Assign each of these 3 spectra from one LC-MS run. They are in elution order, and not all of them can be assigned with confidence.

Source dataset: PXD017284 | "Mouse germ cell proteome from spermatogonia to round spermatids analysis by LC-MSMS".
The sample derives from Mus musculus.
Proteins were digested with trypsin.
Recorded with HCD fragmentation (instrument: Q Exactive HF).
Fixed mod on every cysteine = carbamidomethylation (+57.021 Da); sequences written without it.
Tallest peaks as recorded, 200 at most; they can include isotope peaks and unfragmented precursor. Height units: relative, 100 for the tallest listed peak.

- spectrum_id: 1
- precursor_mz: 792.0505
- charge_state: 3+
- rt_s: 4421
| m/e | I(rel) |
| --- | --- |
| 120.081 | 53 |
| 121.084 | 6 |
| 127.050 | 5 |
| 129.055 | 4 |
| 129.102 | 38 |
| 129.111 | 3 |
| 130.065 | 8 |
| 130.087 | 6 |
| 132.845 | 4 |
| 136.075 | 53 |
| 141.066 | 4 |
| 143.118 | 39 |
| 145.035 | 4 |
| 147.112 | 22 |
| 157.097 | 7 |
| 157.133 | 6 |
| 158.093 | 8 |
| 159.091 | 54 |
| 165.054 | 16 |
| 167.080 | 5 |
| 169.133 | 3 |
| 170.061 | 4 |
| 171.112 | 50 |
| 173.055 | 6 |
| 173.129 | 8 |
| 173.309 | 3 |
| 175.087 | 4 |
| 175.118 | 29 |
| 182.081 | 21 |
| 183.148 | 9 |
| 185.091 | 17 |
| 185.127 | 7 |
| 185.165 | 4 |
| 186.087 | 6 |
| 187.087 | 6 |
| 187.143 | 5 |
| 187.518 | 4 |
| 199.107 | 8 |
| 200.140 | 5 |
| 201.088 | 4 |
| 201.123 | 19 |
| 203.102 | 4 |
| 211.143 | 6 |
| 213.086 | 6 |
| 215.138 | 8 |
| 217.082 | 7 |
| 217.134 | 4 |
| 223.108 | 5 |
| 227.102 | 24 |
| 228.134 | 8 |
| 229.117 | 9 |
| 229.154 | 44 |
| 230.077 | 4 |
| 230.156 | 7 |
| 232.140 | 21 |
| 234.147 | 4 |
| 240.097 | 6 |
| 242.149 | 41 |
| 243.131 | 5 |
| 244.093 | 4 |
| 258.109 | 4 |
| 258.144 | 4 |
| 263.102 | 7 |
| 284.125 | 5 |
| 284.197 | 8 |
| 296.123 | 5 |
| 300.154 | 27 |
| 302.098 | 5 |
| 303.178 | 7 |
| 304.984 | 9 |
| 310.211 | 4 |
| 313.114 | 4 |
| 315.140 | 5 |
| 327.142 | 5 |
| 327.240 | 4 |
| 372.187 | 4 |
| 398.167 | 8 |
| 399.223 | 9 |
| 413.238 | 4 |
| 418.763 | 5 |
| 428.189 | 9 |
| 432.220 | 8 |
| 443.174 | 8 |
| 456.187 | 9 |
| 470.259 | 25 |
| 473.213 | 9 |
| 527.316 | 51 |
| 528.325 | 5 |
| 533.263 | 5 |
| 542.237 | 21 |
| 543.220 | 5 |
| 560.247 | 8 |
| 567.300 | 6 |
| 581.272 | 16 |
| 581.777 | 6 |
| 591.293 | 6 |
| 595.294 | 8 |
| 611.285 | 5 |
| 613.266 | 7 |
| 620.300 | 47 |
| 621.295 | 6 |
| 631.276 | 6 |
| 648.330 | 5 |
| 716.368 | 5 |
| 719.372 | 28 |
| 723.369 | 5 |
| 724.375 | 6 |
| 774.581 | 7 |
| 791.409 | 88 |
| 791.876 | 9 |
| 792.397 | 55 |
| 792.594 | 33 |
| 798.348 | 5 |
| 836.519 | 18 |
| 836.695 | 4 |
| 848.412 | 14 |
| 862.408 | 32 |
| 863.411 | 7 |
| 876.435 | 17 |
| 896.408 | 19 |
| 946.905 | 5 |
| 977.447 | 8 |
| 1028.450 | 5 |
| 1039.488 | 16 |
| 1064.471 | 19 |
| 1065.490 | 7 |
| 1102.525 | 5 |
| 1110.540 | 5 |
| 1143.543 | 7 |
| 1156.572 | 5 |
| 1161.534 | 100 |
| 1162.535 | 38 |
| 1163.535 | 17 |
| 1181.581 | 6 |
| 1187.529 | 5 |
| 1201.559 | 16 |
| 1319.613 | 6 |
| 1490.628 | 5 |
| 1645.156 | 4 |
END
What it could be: {"AVAIDLPGFGNSAPSEEVSTEAGR": "confident, 99%"}
Ions assigned: F immonium (120.081), F immonium isotope (121.084), a2 (143.118), y1-NH3 (158.093), b2 (171.112), y1 (175.118), y2 (232.140), int(EAG-H2O) (240.097), b3 (242.149), int(EAG) (258.109), int(VAI) (284.197), int(AID) (300.154), y3 (303.178), int(VAID) (399.223), int(AIDL) (413.238), y4 (432.220), int(PSEE) (443.174), b5 (470.259), int(PGFGN) (473.213), y5 (533.263), int(PGFGNS) (560.247), y11 2+ (581.272), y11 2+ isotope (581.777), y6 (620.300), y7 (719.372), y8 (848.412), y18 2+ (896.408), y9 (977.447), y10 (1064.471), y22 2+ (1102.525), y11-H2O (1143.543), y11 (1161.534), y11 isotope (1162.535), y11 2nd isotope (1163.535), y13 (1319.613)

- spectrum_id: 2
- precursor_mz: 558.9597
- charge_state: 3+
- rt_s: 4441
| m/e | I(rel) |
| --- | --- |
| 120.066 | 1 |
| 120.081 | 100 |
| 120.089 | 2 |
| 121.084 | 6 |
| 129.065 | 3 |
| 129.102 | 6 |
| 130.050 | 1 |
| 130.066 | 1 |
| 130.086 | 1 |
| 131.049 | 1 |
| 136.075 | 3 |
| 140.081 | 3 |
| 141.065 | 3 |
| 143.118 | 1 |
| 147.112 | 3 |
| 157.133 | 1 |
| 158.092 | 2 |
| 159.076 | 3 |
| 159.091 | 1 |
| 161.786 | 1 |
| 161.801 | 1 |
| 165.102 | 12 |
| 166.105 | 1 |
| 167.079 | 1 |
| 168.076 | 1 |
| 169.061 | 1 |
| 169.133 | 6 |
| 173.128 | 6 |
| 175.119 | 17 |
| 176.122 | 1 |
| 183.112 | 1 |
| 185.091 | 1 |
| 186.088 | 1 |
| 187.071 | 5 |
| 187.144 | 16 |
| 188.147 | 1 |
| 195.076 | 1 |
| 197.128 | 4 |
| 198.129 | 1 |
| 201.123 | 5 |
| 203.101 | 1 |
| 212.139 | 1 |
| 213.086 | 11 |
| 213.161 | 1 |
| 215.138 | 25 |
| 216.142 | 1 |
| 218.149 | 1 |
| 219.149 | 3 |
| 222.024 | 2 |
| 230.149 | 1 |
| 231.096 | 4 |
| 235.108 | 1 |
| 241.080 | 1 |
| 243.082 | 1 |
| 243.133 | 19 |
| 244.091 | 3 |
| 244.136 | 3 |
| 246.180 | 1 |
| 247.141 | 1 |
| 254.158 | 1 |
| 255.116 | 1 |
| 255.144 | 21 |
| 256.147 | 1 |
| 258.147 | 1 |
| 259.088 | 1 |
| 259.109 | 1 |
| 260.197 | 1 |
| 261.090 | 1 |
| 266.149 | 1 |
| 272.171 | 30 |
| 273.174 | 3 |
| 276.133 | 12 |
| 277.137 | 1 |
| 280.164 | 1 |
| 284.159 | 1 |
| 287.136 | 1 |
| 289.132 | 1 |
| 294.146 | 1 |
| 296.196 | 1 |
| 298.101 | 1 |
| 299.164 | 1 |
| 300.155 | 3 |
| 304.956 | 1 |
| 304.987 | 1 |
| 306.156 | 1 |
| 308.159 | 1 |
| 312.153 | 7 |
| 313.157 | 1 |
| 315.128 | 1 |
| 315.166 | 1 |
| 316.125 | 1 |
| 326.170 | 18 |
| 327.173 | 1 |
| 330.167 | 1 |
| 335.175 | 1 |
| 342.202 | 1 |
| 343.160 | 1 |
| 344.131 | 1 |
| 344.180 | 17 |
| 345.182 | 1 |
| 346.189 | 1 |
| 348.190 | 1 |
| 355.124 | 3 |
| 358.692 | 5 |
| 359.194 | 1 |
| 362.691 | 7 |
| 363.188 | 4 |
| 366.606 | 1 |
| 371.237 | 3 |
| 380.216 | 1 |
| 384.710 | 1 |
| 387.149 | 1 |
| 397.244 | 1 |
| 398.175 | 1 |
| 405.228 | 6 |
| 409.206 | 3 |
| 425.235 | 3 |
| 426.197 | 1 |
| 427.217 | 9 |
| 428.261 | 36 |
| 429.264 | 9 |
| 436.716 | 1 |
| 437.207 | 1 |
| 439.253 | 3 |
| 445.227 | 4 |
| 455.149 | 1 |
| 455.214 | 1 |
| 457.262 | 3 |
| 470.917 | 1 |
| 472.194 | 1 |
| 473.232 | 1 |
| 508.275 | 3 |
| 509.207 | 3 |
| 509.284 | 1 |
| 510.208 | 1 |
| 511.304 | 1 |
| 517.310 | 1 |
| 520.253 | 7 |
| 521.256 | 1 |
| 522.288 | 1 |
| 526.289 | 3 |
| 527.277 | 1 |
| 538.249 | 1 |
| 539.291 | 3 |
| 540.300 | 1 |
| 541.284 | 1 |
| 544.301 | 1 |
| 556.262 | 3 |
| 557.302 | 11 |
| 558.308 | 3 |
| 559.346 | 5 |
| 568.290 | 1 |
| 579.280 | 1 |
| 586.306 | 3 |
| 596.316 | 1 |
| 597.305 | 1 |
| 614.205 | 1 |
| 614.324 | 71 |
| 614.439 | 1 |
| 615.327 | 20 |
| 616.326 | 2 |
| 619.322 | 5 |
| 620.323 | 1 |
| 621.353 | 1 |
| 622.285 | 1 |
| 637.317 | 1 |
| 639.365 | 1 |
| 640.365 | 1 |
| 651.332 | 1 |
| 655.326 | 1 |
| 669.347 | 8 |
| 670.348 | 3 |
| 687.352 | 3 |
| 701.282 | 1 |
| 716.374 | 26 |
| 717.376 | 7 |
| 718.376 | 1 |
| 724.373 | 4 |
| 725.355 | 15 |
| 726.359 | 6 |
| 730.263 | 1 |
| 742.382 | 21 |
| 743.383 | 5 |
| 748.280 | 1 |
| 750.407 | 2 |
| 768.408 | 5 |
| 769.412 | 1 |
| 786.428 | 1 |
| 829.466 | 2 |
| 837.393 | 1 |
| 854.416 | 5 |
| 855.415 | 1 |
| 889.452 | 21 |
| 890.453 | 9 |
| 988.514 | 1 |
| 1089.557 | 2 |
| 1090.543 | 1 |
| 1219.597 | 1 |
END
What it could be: {"LETLETVFQGEGVPR": "confident, 99%"}
Ions assigned: F immonium (120.081), F immonium isotope (121.084), y1-NH3 (158.092), int(GE-CO) (159.076), int(GE-H2O) (169.061), int(VP-CO) (169.133), int(TV-CO) (173.128), y1 (175.119), y1 isotope (176.122), int(TV-H2O) (183.112), int(QG) (186.088), int(GE) (187.071), int(VP) (197.128), int(TV) (201.123), int(ET-CO) (203.101), int(ET-H2O) (213.086), a2 (215.138), a2 isotope (216.142), int(VF-CO) (219.149), int(ET) (231.096), b2 (243.133), int(GEG) (244.091), b2 isotope (244.136), int(VF) (247.141), y2-H2O (254.158), y2-NH3 (255.144), y2-NH3 isotope (256.147), y2 (272.171), y2 isotope (273.174), int(FQ) (276.133), int(FQ) isotope (277.137), int(ETV-H2O) (312.153), int(ETV-H2O) isotope (313.157), int(QGE) (315.128), b3-H2O (326.170), b3-H2O isotope (327.173), int(ETV) (330.167), int(GEGV) (343.160), b3 (344.180), b3 isotope (345.182), int(TVF) (348.190), y7-H2O 2+ (362.691), y3 (371.237), y4 (428.261), y4 isotope (429.264), y8-NH3 2+ (436.716), b4-H2O (439.253), y8 2+ (445.227), b4 (457.262), y5-H2O (539.291), y5 (557.302), a5 (558.308), b5-H2O (568.290), b5 (586.306), y6-H2O (596.316), y6 (614.324), y6 isotope (615.327), y6 2nd isotope (616.326), b6-H2O (669.347), b6-H2O isotope (670.348), b6 (687.352), y7-H2O (724.373), y7-NH3 (725.355), y7-NH3 isotope (726.359), y7 (742.382), y7 isotope (743.383), b7-H2O (768.408), b7-H2O isotope (769.412), b7 (786.428), y8 (889.452), y8 isotope (890.453), y9 (988.514), y10 (1089.557)
Looks chimeric with: GAEEMETVIPVDVMR, 3+, precursor 559.27. Ions: b2 (129.065), y2 (306.156), b4 (387.149), y3 (405.228), y4 (520.253), y5 (619.322), y6 (716.374), b7 (748.280)

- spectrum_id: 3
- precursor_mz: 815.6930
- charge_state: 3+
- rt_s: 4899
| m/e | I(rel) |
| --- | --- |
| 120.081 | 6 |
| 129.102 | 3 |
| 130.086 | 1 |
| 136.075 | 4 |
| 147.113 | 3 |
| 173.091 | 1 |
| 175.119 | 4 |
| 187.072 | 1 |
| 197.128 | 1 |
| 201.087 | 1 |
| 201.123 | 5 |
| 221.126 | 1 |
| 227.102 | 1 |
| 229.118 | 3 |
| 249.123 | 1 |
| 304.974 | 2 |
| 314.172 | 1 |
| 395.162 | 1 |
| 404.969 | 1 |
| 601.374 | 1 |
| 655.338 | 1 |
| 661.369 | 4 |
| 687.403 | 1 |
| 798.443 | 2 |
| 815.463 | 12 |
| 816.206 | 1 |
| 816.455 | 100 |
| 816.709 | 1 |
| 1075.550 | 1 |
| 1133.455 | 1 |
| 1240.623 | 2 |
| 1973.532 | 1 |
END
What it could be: unidentified